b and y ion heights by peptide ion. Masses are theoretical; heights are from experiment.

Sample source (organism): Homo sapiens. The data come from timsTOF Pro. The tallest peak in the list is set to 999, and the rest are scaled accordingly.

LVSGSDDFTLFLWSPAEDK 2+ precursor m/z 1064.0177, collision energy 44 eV
391.18 416 y3
444.25 527 b5
462.22 305 y4
559.27 537 y5
646.30 999 y6
674.30 453 b7
821.37 389 b8
832.38 435 y7
922.42 435 b9
945.47 500 y8
1035.50 213 b10
1092.54 222 y9
1182.57 472 b11
1205.62 259 y10
1306.67 444 y11
1453.74 102 y12

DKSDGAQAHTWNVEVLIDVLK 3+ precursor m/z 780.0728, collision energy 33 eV
244.13 130 b2
260.20 324 y2
331.16 474 b3
359.27 350 y3
446.19 435 b4
455.70 344 b9²⁺
474.29 240 y4
506.23 999 b10²⁺
574.25 370 b6
587.38 298 y5
599.27 480 b11²⁺
656.29 467 b12²⁺
664.38 616 y11²⁺
700.46 422 y6
702.31 402 b7
705.82 318 b13²⁺
770.34 201 b14²⁺
773.34 396 b8
783.44 214 y13²⁺
799.53 253 y7
876.42 441 b16²⁺
918.50 655 y16²⁺
928.57 402 y8
947.02 162 y17²⁺
990.48 272 b18²⁺
1004.53 311 y18²⁺
1011.45 409 b10
1027.64 324 y9
1040.01 623 b19²⁺
1048.04 720 y19²⁺
1096.55 506 b20²⁺
1141.68 136 y10
1197.53 292 b11

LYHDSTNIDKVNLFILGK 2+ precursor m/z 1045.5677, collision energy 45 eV
204.13 999 y2
317.22 633 y3
414.21 175 b3
430.30 191 y4
529.24 308 b4
577.37 300 y5
616.27 508 b5
690.45 500 y6
717.32 241 b6
804.50 400 y7
944.45 175 b8
1031.66 258 y9
1059.47 92 b9
1146.69 333 y10
1187.57 674 b10
1373.82 375 y12